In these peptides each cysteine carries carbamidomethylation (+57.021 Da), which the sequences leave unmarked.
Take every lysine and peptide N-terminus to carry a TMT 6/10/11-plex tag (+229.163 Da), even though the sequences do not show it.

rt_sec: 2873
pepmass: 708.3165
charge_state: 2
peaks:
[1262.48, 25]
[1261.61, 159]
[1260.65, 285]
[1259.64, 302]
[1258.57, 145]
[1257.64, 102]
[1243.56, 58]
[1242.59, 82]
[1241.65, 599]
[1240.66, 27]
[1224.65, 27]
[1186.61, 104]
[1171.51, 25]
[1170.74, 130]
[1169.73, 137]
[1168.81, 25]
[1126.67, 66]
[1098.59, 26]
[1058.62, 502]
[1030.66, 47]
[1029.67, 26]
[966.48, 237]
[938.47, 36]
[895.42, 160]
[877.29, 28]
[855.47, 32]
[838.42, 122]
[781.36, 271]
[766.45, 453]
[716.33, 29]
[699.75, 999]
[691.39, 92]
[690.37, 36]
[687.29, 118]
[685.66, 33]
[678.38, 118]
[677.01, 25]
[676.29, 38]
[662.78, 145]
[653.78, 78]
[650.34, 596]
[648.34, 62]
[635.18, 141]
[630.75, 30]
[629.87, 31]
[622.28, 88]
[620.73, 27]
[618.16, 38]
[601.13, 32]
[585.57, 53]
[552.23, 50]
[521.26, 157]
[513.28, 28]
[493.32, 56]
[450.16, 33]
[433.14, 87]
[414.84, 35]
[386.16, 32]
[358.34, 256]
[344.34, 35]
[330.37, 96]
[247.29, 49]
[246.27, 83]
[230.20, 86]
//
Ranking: {"QYEMGQCDR": "99%"}
Chemical formula: C54[13C]4H91N16[15N]O20S2 | Monoisotopic mass: 1414.6172 Da | Error: +0.9 ppm | Share of listed intensity explained: 63% | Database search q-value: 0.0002 | Source protein: Splicing factor U2af 38 kDa subunit (PAPYR_5106, A0ABQ8UJR6) | Taxon: Paratrimastix pyriformis | Observed mass: 1414.618 Da
Assignments:
  699.75 prec-H2O++
  1241.65 b8
  650.34 b3
  1058.62 y8
  766.45 y6
  781.36 b4
  358.34 b1
  966.48 b6
  895.42 y7
  521.26 b2
  635.18 y5
  838.42 b5
  330.37 a1
  622.28 a3
  433.14 y3-NH3
  1242.59 b8 iso1
  1126.67 b7
  493.32 a2
  618.16 y5-NH3
  938.47 a6
  450.16 y3
  877.29 y7-H2O
  1224.65 b8-NH3
  1098.59 a7

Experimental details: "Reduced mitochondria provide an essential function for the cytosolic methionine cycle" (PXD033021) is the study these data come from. The specimen is from Paratrimastix pyriformis. Protease for the digest: trypsin. Which instrument and fragmentation? Orbitrap Fusion and CID. Fragment masses are of low resolution, good to about 0.5 m/z.